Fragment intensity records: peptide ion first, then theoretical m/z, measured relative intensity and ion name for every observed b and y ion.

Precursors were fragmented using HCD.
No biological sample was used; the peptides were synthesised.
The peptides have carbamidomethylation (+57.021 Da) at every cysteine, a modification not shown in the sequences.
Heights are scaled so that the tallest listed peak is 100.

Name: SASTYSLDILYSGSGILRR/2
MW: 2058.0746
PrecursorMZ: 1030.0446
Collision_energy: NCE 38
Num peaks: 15
159.076 36 b2
175.119 75 y1
246.108 6 b3
347.156 3 b4
504.783 6 y9²⁺
510.219 4 b5
617.867 100 y11²⁺
675.380 11 y12²⁺
758.463 5 y7
825.362 5 b8
845.495 12 y8
951.010 5 y17²⁺
1008.559 20 y9
1121.643 9 y10
1234.727 6 y11

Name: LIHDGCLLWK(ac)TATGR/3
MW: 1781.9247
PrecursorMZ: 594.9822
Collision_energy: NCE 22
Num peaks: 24
232.140 8 y2
240.134 1 b4²⁺
253.140 2 y5²⁺
333.188 14 y3
338.193 17 y6²⁺
348.660 2 b6²⁺
364.234 2 b3
404.225 29 y4
405.202 11 b7²⁺
431.233 46 y7²⁺
461.744 15 b8²⁺
487.775 11 y8²⁺
505.273 100 y5
554.784 16 b9²⁺
639.837 25 b10²⁺
675.378 59 y6
690.361 10 b11²⁺
696.313 12 b6
809.397 41 b7
861.458 58 y7
922.482 53 b8
974.542 5 y8
1108.561 9 b9
1278.666 2 b10

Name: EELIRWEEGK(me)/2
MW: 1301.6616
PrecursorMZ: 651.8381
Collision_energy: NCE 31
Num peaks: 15
161.128 16 y1
218.150 100 y2
259.092 21 b2
347.193 42 y3
372.177 6 b3
476.235 4 y4
522.795 37 y8²⁺
587.317 31 y9²⁺
641.362 4 b5
662.314 12 y5
818.416 6 y6
827.441 6 b6
956.484 25 b7
1085.526 74 b8
1142.548 19 b9

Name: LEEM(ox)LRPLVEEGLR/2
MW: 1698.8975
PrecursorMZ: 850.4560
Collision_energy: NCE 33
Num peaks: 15
175.119 52 y1
243.134 29 b2
345.224 57 y3
372.177 10 b3
474.267 48 y4
534.812 5 y9²⁺
591.354 14 y10²⁺
603.310 10 y5
664.871 5 y11²⁺
702.378 5 y6
729.393 24 y12²⁺
788.397 10 b6
912.515 100 y8
1226.645 5 b10
1355.688 5 b11

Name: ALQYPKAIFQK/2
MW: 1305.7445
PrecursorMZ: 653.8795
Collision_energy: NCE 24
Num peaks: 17
147.113 22 y1
185.128 17 b2
275.171 11 y2
313.187 63 b3
422.240 15 y3
476.250 13 b4
497.790 11 y8²⁺
561.819 48 y9²⁺
580.827 6 b10²⁺
606.361 5 y5
618.361 17 y10²⁺
831.509 100 y7
885.519 28 b8
994.572 58 y8
1032.588 26 b9
1122.631 20 y9
1160.646 25 b10

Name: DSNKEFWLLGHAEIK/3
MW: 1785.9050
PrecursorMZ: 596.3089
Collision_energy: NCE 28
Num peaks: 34
147.113 19 y1
203.066 6 b2
260.197 47 y2
299.171 12 y5²⁺
317.109 2 b3
327.682 17 y6²⁺
384.224 37 y7²⁺
389.239 3 y3
440.766 14 y8²⁺
454.201 18 b7²⁺
460.277 11 y4
510.743 10 b8²⁺
533.806 6 y9²⁺
567.285 3 b9²⁺
574.247 8 b5
597.336 18 y5
607.340 5 y10²⁺
654.357 96 y6
664.325 6 b11²⁺
671.861 12 y11²⁺
699.844 7 b12²⁺
721.315 32 b6
735.909 12 y12²⁺
764.365 100 b13²⁺
767.441 81 y7
792.930 10 y13²⁺
820.907 13 b14²⁺
836.446 2 y14²⁺
880.525 21 y8
907.394 45 b7
1020.479 30 b8
1066.604 3 y9
1133.563 4 b9
1190.584 4 b10

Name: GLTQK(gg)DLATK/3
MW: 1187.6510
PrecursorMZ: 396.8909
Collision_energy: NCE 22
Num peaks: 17
147.113 6 y1
171.113 17 b2
216.644 1 y4²⁺
248.160 8 y2
272.160 3 b3
319.198 22 y3
321.682 2 b5²⁺
379.196 1 b6²⁺
395.227 9 y6²⁺
432.282 14 y4
459.256 8 y7²⁺
471.256 2 b8²⁺
509.780 100 y8²⁺
547.309 19 y5
566.322 1 y9²⁺
757.384 4 b6
789.446 14 y6

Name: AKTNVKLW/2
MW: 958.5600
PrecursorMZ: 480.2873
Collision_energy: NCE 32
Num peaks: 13
200.139 93 b2
205.097 100 y1
301.187 12 b3
318.181 38 y2
378.242 6 b7²⁺
444.769 39 y7²⁺
446.276 56 y3
514.298 19 b5
545.345 19 y4
642.393 19 b6
659.388 23 y5
755.477 27 b7
760.435 69 y6

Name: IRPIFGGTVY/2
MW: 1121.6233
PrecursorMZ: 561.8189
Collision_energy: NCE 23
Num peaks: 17
182.081 76 y1
270.192 25 b2
281.150 29 y2
371.224 2 b7²⁺
382.197 2 y3
421.748 39 b8²⁺
439.219 1 y4
471.282 31 b9²⁺
480.329 10 b4
496.240 2 y5
627.398 12 b5
643.309 5 y6
684.419 5 b6
741.441 11 b7
842.488 100 b8
853.445 26 y8
941.557 98 b9